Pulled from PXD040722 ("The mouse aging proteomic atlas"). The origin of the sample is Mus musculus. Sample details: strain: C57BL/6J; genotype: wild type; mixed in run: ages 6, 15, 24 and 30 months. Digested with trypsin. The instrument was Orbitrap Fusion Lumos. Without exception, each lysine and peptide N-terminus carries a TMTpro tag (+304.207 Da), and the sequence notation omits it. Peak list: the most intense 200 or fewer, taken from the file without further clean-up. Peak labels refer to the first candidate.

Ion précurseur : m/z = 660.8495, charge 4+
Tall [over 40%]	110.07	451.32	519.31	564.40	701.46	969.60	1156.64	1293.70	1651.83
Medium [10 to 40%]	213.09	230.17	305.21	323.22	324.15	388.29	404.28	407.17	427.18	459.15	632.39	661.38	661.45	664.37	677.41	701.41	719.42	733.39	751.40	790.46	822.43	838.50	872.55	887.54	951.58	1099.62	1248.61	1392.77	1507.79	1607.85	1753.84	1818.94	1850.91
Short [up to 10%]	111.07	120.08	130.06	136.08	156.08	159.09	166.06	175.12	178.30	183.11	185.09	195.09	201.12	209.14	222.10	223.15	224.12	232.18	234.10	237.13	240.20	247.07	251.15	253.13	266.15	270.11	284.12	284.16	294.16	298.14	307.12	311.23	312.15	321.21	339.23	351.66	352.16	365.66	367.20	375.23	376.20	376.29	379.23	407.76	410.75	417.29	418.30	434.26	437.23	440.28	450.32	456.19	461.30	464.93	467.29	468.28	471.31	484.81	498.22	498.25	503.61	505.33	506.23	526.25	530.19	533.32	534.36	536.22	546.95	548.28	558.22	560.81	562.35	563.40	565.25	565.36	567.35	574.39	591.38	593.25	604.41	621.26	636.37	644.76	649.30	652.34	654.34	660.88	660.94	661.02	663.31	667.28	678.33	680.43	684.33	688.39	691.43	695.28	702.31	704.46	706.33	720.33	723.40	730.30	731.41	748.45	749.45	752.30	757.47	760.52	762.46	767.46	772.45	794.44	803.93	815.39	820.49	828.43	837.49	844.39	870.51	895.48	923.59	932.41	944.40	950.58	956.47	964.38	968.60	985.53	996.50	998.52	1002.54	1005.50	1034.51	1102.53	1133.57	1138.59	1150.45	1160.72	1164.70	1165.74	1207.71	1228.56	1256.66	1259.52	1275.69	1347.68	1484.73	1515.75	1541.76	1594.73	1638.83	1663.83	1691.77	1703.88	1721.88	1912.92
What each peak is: 451.32 (y1 +K) | 564.40 (y2 +L) | 701.46 (y3 +H) | 887.54 (y4 +W) | 1099.62 (y6 +PD) | 1156.64 (y7 +G) | 1293.70 (y8 +H) | 1392.77 (y9 +V) | 464.93 (y9^3) | 1507.79 (y10 +D) | 546.95 (y11^3 +M) | 1850.91 (y13 +PD) | 404.28 (b1 +V) | 519.31 (b2 +D) | 632.39 (b3 +I) | 719.42 (b4 +S) | 790.46 (b5 +A) | 1002.54 (b7 +PD) | 1133.57 (b8 +M) | 1248.61 (b9 +D) | 1347.68 (b10 +V) | 1484.73 (b11 +H) | 1541.76 (b12 +G) | 1753.84 (b14 +PD) | 870.51 (y4-NH3) | 985.53 (y5-NH3) | 1275.69 (y8-H2O) | 701.41 (b4-H2O) | 772.45 (b5-H2O) | 376.29 (a1) | 691.43 (a4) | 762.46 (a5) | 183.11 (internal IS-H2O) | 185.09 (internal PD-CO) | 195.09 (internal HG) | 201.12 (internal IS) | 209.14 (internal VH-CO) | 213.09 (internal PD) | 223.15 (internal HL-CO) | 237.13 (internal VH) | 247.07 (internal DM) | 251.15 (internal HL) | 270.11 (internal GPD) | 284.12 (internal APD) | 294.16 (internal VHG) | 324.15 (internal WH) | 352.16 (internal DVH) | 407.17 (internal HGPD) | 437.23 (internal WHL) | 456.19 (internal GPDW) | 459.15 (internal PDMD) | 536.22 (internal PDWH) | 558.22 (internal PDMDV) | 649.30 (internal PDWHL) | 695.28 (internal PDMDVH) | 110.07 (imm H) | 159.09 (imm W) | 305.21 (cleaved tag) | 111.07 (imm H isotope)
Potential peptides: {"VDISAPDMDVHGPDWHLK": "confident"}
Formula: C106[13C]14H184N26[15N]4O34S; Theoretical neutral mass: 2639.3663 Da; Mass error: +1.0 ppm; Explained intensity: 51%; Cleavages seen: 15 of 17; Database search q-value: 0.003; Protein: AHNAK nucleoprotein (Ahnak, E9Q616); Measured neutral mass: 2639.369 Da; Residues whose order the peaks leave open: P6-D7, P13-D14